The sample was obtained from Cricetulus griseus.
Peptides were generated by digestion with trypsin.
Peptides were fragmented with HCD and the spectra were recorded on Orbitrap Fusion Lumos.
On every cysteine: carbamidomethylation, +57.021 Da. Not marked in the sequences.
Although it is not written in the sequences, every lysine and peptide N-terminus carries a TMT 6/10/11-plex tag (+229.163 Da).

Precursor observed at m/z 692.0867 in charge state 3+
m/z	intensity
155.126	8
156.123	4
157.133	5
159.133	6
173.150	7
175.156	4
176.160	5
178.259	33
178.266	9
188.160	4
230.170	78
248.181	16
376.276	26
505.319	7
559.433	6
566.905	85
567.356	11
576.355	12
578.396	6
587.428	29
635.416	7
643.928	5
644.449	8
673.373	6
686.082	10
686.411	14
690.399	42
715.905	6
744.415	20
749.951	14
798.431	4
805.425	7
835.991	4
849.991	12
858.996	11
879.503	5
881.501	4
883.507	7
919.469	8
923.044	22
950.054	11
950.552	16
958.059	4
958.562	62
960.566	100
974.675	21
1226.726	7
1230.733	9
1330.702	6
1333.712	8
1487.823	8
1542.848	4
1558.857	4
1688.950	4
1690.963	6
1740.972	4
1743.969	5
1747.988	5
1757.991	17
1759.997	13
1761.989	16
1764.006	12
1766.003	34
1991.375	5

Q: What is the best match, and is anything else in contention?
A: KGPGKNDNAEK (high)

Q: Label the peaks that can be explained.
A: 376.276 is y(1) +K | 505.319 is y(2) +E | 576.355 is y(3) +A | 690.399 is y(4) +N | 805.425 is y(5) +D | 919.469 is y(6) +N | 715.905 is y(9)^2 +PGK | 1487.823 is y(10) +G | 744.415 is y(10)^2 | 587.428 is b(1) +K | 644.449 is b(2) +G | 578.396 is b(5)^2 +PGK | 635.416 is b(6)^2 +N | 749.951 is b(8)^2 +DN | 849.991 is b(10)^2 +AE | 673.373 is y(4)-NH3 | 559.433 is a(1) | 686.082 is precursor-H2O^3 | 686.411 is precursor-NH3^3 | 230.170 is tag ion

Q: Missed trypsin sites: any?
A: 2: after K1 and K5.

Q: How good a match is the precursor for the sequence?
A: By calculation the m/z is 692.0857, which means an error of +1.4 ppm.